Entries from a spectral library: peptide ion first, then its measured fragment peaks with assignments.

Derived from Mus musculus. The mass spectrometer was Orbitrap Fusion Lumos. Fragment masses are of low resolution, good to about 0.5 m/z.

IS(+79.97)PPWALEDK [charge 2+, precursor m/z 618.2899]
129.1	41	y1-18
130.2	38	?
136.0	60	?
147.1	50	y1
157.1	24	?
158.9	21	immonium W
167.1	99	?
169.1	33	?
175.1	35	?
181.0	26	?
183.1	73	b2-98
185.1	30	?
187.1	23	?
195.1	44	?
201.1	24	?
211.2	20	?
213.1	26	?
224.2	23	?
226.2	32	?
227.0	21	?
244.2	26	?
246.1	19	?
251.1	35	?
252.1	25	?
258.0	24	?
261.1	34	?
262.0	34	y2
270.0	19	?
275.1	22	?
278.0	24	?
283.1	26	?
284.2	19	?
286.2	18	?
294.2	20	?
326.1	20	?
327.1	19	?
340.2	21	?
363.2	23	?
365.2	23	?
370.1	19	?
417.3	21	?
429.6	27	?
455.1	20	?
461.4	20	?
468.1	19	?
470.9	27	?
472.1	19	?
478.4	48	y8^2
504.3	28	y4
505.5	22	?
513.0	33	y9-98^2
549.2	43	?
556.4	30	?
560.8	21	?
569.4	20	parent-98^2
575.3	29	y5
590.2	24	?
600.3	25	?
601.1	20	?
672.6	20	?
858.4	100	y7
859.4	57	y7 M+1
1052.5	29	?
1053.5	36	?
P(correct): 0.99

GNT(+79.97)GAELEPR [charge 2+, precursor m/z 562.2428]
127.1	45	?
129.2	99	?
130.2	32	?
147.1	78	?
155.0	41	b2-17
168.0	29	?
171.0	29	?
173.1	41	?
175.1	100	y1
187.1	28	?
195.1	26	?
215.1	27	?
224.1	26	?
229.1	38	?
230.1	43	?
242.1	32	?
244.1	28	?
248.2	42	?
257.0	27	?
272.2	50	y2
278.4	26	?
283.2	34	?
304.1	35	?
320.0	26	?
326.8	40	?
330.2	26	?
339.1	40	?
347.1	34	?
348.5	30	?
363.1	35	?
373.1	40	?
381.1	34	?
392.1	29	b4-18
401.3	27	y3
410.4	28	?
412.3	27	?
422.2	28	?
424.0	27	?
436.7	29	?
442.3	43	?
449.3	35	?
458.3	29	?
460.2	35	?
474.7	31	?
478.9	28	?
484.3	30	?
487.0	29	?
496.4	28	?
497.5	38	?
513.9	85	?
515.0	43	?
527.3	26	?
529.4	58	?
543.4	29	?
545.2	52	?
555.1	50	?
556.1	57	?
586.7	43	?
625.3	34	b7-98
673.4	34	?
696.4	63	?
766.6	28	?
854.4	57	y8-98
873.5	30	?
P(correct): 0.99

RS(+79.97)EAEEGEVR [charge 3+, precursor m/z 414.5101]
129.1	82	a1
130.1	50	?
141.1	21	?
147.2	23	?
155.1	19	?
158.1	24	y1-17
167.1	30	?
169.1	19	?
175.1	100	y1
187.1	20	?
195.1	30	?
199.3	16	?
201.1	22	?
209.1	28	?
218.2	20	?
222.3	20	?
226.1	31	b2-98
227.1	17	?
239.1	32	?
240.1	30	?
241.2	21	?
244.2	18	?
255.1	26	?
257.2	24	y2-17
258.1	16	?
272.2	29	?
274.2	75	y2
275.1	19	?
284.2	21	?
296.1	19	a2
298.1	25	?
324.1	19	b2
327.2	43	b5^2
329.2	18	?
337.2	18	?
338.2	16	?
345.0	81	?
355.2	99	b3-98
356.2	29	b3-98 M+1
363.6	26	?
364.4	20	?
373.2	24	?
375.3	28	?
385.2	17	y3-18
396.3	17	?
398.2	30	?
426.2	37	b4-98
430.2	39	?
431.2	16	?
444.2	18	?
460.3	70	y4
472.3	35	?
490.2	22	?
501.3	24	?
524.2	31	b4
527.3	25	?
555.2	32	?
572.3	26	?
585.4	29	?
586.4	18	?
589.3	70	y5
590.3	30	y5 M+1
699.5	49	?
700.4	30	?
P(correct): 0.99